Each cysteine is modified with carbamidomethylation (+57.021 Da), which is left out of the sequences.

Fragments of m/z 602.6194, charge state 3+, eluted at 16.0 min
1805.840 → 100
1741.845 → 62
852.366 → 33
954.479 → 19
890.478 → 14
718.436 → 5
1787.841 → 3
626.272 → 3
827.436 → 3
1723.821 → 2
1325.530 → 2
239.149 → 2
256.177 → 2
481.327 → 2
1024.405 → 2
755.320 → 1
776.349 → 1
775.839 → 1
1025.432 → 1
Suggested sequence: VRPKPGM(ox)GDPEQCYR
Chance of being right: 0.90
Molecular formula: C75H120N24O24S2 | Calculated mass: 1804.8349 Da | Precursor mass error: +0.8 ppm | Share of listed intensity explained: 72% | Backbone bonds with an ion: 6 of 14 | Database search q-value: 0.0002 | Organism: Drosophila melanogaster | Observed mass: 1804.836 Da
Assignments: 1805.840 (precursor), 852.366 (y6), 954.479 (b9), 890.478 (b9-CH4SO), 718.436 (b7-CH4SO), 626.272 (y4), 1325.530 (y11), 239.149 (b2-NH3), 256.177 (b2), 481.327 (b4), 1024.405 (y8), 755.320 (y5), 775.839 (y13++)

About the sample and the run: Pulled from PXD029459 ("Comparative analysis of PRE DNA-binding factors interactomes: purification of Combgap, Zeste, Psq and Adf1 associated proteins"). The biological source of the sample is Drosophila melanogaster. Conditions of this sample: strain: S2 cells; material: nuclear extract; extract: immunoprecipitation eluate. The protease here was trypsin. The mass spectrometer used for acquisition was Orbitrap Fusion Lumos.